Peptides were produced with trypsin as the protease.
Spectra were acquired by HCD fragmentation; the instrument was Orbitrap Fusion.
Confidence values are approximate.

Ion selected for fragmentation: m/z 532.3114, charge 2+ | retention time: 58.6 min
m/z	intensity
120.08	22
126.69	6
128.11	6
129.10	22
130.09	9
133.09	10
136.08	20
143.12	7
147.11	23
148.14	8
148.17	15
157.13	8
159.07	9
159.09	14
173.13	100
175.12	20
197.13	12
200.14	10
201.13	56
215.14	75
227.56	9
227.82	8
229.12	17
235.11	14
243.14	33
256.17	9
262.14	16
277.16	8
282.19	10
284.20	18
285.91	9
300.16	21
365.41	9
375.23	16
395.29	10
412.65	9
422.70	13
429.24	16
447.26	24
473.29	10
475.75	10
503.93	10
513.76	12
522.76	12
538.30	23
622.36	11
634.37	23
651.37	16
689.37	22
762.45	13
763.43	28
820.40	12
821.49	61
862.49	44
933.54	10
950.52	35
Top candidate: IEGLLYIDK 99%
Theoretical neutral mass: 1062.5961 Da; Share of listed intensity explained: 38%; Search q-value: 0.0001
Annotated peaks: 147.11 is y1 +K | 262.14 is y2 +D | 375.23 is y3 +I | 538.30 is y4 +Y | 651.37 is y5 +L | 821.49 is y7 +GL | 950.52 is y8 +E | 243.14 is b2 +IE | 300.16 is b3 +G | 129.10 is y1-H2O | 130.09 is y1-NH3 | 215.14 is a2 | 284.20 is int GLL | 447.26 is int GLLY | 136.08 is imm(Y)